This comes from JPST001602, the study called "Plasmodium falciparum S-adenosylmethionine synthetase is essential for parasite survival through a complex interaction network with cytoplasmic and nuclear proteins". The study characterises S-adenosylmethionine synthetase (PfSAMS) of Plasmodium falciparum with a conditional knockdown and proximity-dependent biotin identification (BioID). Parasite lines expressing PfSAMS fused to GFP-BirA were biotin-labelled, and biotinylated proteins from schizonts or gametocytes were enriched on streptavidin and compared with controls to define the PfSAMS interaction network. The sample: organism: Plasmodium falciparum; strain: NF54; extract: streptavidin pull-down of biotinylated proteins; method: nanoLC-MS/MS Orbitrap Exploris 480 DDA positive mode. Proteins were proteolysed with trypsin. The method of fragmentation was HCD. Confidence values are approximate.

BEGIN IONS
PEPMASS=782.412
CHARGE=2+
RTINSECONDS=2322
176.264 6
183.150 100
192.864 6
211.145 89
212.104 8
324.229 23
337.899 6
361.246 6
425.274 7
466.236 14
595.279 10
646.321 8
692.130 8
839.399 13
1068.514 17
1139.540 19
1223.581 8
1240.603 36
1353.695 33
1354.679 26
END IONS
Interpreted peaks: y4 at 466.236, y5 at 595.279, y7 at 839.399, y9 at 1068.514, y10 at 1139.540, y11 at 1240.603, y12 at 1353.695, b2 at 211.145, b3 at 324.229, b4 at 425.274, y11-17 at 1223.581, a2 at 183.150
Candidate sequences:
1. PIITATQMLESMTK [0.99]
Formula: C67H118N16O22S2 | Intensity explained: 83%